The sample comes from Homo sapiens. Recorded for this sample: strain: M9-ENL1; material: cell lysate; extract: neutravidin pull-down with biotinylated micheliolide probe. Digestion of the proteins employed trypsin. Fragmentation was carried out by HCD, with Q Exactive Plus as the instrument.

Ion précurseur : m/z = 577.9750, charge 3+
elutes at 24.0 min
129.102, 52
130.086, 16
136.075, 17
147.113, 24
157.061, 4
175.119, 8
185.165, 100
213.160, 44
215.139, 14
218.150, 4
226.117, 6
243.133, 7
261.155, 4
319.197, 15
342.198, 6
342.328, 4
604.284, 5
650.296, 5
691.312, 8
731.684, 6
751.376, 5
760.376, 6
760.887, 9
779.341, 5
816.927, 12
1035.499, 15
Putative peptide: VLELNKKQESEDTAK
P(correct): 0.99
Formula: C73H126N20O28
Precursor mass error: -1.1 ppm
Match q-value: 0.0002
From protein: Tyrosine-protein phosphatase non-receptor type 6 (PTPN6, P29350)
Position in protein: 227-241
Taxon: Homo sapiens
Precursor neutral mass: 1730.903 Da
Peaks accounted for: 129.102: y(1)-H2O | 130.086: y(1)-NH3 | 147.113: y(1) | 185.165: a(2) | 213.160: b(2) | 215.139: int LE-CO | 218.150: y(2) | 243.133: int LE | 319.197: y(3) | 342.198: b(3) | 650.296: y(6) | 751.376: y(13)-H2O 2+ | 760.376: y(13) 2+ | 779.341: y(7) | 816.927: y(14) 2+ | 1035.499: y(9)